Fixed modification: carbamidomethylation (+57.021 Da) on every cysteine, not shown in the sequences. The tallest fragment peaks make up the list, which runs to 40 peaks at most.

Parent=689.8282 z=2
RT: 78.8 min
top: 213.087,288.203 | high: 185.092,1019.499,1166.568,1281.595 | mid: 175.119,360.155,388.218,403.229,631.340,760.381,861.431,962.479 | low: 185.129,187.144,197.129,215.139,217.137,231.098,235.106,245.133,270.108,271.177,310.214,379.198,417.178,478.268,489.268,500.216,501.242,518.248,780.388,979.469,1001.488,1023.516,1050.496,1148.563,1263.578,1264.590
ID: PDFGTTELDDIR
Posterior probability: 0.99
Modifications: none | Formula: C59H91N15O23 | Monoisotopic mass: 1377.6412 Da | Precursor error: +0.5 ppm | Intensity explained: 85% | Bonds covered: 10 of 11 | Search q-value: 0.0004 | Stretches of unproven order: L8-D9
Ions assigned: 175.119 (y_1), 185.092 (a_2), 213.087 (b_2), 231.098 (int TE), 271.177 (y_2-NH3), 288.203 (y_2), 360.155 (b_3), 403.229 (y_3), 417.178 (b_4), 500.216 (b_5-H2O), 631.340 (y_5), 760.381 (y_6), 861.431 (y_7), 962.479 (y_8), 1001.488 (y_9-H2O), 1019.499 (y_9), 1148.563 (y_10-H2O), 1166.568 (y_10), 1263.578 (y_11-H2O), 1264.590 (y_11-H2O M+1), 1281.595 (y_11)

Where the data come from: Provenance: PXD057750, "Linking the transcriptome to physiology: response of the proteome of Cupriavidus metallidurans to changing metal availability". The sample originates from Cupriavidus metallidurans CH34. The sample: medium: Tris-buffered mineral salt medium with sodium gluconate. Digestion enzyme: trypsin. The measurements used Orbitrap Exploris 480 as the mass spectrometer and HCD for fragmentation.